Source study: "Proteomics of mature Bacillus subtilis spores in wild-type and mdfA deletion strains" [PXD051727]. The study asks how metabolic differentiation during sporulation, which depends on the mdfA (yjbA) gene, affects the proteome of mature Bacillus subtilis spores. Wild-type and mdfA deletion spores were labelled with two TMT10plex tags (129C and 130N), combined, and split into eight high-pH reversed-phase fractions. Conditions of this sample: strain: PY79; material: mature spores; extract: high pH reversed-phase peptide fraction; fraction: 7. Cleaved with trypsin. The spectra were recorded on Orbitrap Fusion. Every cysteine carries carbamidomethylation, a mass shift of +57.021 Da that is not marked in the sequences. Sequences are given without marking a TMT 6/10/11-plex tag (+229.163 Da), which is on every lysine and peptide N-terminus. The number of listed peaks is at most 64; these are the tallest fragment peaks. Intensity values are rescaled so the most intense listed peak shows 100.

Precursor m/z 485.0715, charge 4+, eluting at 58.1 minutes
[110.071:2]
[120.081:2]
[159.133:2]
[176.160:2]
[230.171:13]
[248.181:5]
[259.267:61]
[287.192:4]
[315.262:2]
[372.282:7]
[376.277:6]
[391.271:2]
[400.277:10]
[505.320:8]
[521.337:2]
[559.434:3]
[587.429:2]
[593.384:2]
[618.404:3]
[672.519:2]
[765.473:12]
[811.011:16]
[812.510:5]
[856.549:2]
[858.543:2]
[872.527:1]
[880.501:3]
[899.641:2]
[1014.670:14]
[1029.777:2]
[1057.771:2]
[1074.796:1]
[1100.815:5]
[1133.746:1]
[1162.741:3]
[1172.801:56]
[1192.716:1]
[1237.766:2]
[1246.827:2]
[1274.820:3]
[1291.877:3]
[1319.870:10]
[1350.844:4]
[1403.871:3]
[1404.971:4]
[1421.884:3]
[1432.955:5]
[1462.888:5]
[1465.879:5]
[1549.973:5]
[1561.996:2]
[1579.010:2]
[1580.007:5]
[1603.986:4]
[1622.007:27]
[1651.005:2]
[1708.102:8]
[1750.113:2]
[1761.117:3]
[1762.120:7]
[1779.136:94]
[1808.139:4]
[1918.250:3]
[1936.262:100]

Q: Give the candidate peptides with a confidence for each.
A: KIKDFIEK
Probability: 0.99

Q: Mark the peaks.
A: [(120.081, "imm. F"), (230.171, "cleaved tag"), (376.277, "y1"), (505.320, "y2"), (521.337, "b7(3+)"), (559.434, "a1"), (587.429, "b1"), (618.404, "y3"), (672.519, "a2"), (765.473, "y4"), (880.501, "y5"), (1029.777, "a3"), (1057.771, "b3"), (1172.801, "b4"), (1237.766, "y6"), (1291.877, "a5"), (1319.870, "b5"), (1350.844, "y7"), (1432.955, "b6"), (1561.996, "b7")]

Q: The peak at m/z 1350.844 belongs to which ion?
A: The signal at m/z 1350.844 is annotated y7: the last 7 residues (IKDFIEK), charge 1+.